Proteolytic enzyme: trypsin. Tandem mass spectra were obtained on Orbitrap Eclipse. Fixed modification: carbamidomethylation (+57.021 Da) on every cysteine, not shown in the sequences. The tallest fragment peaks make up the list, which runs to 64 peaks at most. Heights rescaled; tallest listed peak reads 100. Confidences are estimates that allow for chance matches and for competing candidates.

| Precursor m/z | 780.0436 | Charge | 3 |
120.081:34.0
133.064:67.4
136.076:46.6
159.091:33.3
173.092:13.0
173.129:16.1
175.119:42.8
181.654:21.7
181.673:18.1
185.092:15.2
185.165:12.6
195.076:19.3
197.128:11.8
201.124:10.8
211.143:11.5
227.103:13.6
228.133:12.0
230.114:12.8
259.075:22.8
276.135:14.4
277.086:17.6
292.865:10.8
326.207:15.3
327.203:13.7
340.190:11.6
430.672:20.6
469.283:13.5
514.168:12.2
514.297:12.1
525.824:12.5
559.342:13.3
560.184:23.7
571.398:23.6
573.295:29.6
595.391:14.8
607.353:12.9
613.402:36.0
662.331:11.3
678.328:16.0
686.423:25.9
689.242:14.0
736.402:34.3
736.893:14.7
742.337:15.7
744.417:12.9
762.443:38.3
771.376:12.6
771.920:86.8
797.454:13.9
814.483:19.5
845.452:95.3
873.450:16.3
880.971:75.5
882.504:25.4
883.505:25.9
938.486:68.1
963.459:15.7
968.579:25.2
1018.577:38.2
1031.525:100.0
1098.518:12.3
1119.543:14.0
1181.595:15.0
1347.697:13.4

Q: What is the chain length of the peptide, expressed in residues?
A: A total of 19 residues.

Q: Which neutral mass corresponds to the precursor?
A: Mass (neutral) 2337.109 Da, computed as (m/z − 1.00728) × 3.

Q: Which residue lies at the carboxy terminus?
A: Arginine, R.

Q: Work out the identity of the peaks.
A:
120.081 immonium F
136.076 immonium Y
159.091 immonium W
175.119 y1
197.128 int PV
211.143 int PL
259.075 b2-18
277.086 b2
340.190 int PLE
469.283 y8(2+)
514.297 y4
525.824 y9(2+)
560.184 b4-18
607.353 y10(2+)
736.402 y12(2+)
771.920 y13(2+)
845.452 y14(2+)
880.971 y15(2+)
938.486 y16(2+)
1031.525 y17(2+)

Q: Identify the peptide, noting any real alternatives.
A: EM[Oxidation]WDAFAEEYLAPVRPLER
Confidence: 0.99

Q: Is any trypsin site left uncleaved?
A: No site was missed.

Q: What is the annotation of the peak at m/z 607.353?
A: The peak at m/z 607.353 comes from y10(2+), that is, the last 10 residues (YLAPVRPLER), charge 2+.